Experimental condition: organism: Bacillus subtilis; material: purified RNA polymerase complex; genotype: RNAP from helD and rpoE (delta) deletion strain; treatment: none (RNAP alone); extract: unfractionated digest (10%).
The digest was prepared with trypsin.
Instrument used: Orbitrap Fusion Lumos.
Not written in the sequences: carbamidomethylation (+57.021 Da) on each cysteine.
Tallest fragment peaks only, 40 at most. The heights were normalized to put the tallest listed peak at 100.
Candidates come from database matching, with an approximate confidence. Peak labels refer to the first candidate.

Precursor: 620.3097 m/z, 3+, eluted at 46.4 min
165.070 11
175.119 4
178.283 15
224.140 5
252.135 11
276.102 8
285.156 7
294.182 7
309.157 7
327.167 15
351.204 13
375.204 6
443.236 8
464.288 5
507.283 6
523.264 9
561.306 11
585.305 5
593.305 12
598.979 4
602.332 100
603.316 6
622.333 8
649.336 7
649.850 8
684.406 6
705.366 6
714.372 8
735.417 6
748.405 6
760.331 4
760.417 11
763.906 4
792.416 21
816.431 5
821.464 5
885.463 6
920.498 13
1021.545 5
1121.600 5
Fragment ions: {"175.119": "y1 +R", "649.336": "y5", "748.405": "y6 +V", "885.463": "y7 +H", "443.236": "y7^2+", "507.283": "y8^2+ +K", "593.305": "y10^2+ +GD", "649.850": "y11^2+ +I", "714.372": "y12^2+ +E", "763.906": "y13^2+ +V", "792.416": "y14^2+ +G", "276.102": "b2 +M[Oxidation]Q", "252.135": "y4-NH3^2+", "684.406": "y6-CH4SO", "821.464": "y7-CH4SO", "561.306": "y10-CH4SO^2+", "705.366": "y12-H2O^2+", "760.417": "y14-CH4SO^2+", "598.979": "p-CH4SO^3+", "285.156": "int. QGV"}
Likeliest peptide: M[Oxidation]QGVEIGDKHVEVM[Oxidation]VR (confidence 99%)
PTMs: oxidation on M1 and oxidation on M14
Calculated mass: 1857.9077 Da
Precursor mass error: -0.2 ppm
Bonds covered: 10 of 15
Precursor neutral mass: 1857.907 Da
Residues whose order the peaks leave open: M1-Q2, G7-D8, E12-V15